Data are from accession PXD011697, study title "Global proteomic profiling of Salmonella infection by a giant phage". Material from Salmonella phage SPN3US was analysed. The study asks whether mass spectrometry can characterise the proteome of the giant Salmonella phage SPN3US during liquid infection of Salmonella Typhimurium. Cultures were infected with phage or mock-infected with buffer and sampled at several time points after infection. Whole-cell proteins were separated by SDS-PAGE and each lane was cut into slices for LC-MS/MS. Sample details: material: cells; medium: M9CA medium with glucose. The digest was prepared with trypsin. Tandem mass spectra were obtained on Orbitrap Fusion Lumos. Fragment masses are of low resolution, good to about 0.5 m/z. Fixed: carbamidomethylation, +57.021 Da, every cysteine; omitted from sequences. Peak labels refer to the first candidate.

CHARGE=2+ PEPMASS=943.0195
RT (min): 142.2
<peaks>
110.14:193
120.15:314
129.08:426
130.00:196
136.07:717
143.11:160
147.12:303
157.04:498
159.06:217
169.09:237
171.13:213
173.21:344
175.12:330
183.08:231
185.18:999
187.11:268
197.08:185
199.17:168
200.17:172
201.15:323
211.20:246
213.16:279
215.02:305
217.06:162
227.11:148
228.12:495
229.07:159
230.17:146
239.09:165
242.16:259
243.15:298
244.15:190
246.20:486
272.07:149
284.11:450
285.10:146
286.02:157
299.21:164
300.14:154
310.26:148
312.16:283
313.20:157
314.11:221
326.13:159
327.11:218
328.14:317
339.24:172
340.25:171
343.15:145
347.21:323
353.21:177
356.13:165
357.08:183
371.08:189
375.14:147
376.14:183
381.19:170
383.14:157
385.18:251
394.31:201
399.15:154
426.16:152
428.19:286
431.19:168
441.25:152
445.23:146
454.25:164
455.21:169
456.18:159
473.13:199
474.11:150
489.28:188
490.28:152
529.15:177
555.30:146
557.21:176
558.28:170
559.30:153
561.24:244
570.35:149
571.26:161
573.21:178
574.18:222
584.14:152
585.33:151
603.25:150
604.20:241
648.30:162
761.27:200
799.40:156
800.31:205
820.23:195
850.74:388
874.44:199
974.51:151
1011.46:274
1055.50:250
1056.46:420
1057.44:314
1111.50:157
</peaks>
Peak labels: imm H at 110.14; imm F at 120.15; y1-H2O at 129.08; y1 at 147.12; a2 at 157.04; b2 at 185.18; y2-H2O at 228.12; y2 at 246.20; b3 at 284.11; y3 at 347.21; b4 at 383.14; y6 at 648.30; b8 or y8 at 874.44; b9 at 1011.46
Top candidate: ALVVDDNFHLLGMITVK 99%
Mods: none; Formula: C86H141N21O24S; Intensity explained: 23%; Cleavages seen: 8 of 16; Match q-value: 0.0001; Measured neutral mass: 1884.024 Da; Order taken from the database: A1-L2, D5-H9, G12-I14